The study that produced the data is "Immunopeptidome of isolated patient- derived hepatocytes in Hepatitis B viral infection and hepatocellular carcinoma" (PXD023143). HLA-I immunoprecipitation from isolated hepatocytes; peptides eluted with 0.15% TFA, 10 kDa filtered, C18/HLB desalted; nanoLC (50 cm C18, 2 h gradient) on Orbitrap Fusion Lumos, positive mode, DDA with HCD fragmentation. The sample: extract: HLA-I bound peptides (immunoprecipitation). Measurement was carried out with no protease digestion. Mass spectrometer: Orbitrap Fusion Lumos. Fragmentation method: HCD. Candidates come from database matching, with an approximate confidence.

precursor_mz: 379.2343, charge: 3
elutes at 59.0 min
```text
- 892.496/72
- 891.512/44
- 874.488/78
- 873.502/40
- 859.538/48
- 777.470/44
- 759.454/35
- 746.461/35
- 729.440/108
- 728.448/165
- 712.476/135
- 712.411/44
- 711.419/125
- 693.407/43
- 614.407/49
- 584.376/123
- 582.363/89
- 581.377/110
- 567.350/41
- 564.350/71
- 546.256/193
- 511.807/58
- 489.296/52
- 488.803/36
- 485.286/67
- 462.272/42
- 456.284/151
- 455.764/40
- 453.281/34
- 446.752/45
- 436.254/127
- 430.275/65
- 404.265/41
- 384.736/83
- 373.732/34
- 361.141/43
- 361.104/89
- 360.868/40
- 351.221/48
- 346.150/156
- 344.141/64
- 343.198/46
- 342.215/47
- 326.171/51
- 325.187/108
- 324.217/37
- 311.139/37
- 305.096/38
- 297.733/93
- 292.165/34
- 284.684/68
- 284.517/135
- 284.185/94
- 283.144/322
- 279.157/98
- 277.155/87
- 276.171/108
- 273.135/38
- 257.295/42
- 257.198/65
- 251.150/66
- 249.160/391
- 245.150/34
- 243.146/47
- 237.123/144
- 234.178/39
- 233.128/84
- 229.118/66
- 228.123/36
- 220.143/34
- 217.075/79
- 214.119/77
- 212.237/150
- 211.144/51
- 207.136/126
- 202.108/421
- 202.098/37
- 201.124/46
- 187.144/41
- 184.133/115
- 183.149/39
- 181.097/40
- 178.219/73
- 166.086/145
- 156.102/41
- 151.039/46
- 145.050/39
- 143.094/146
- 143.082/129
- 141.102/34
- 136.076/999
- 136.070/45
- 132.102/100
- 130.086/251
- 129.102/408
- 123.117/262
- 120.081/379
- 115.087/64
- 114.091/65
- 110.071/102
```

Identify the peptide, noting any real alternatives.
IYFKKPLNI
P(correct): 99%
Alternative assignments: none close

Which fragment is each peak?
132.102 y1, 456.284 y4, 584.376 y5, 712.476 y6, 859.538 y7, 430.275 y7^2, 511.807 y8^2, 277.155 b2, 777.470 b6, 114.091 y1-18, 229.118 y2-17, 567.350 y5-17, 759.454 b6-18, 249.160 a2, 325.187 internal PLN, 404.265 internal FKK, 453.281 internal KPLN, 120.081 immonium F, 136.076 immonium Y

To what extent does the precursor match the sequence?
m/z (calc) = 379.2340; error = +0.8 ppm.

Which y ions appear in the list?
y1, y4, y5, y6, y7 and y8.

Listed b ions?
b2 and b6.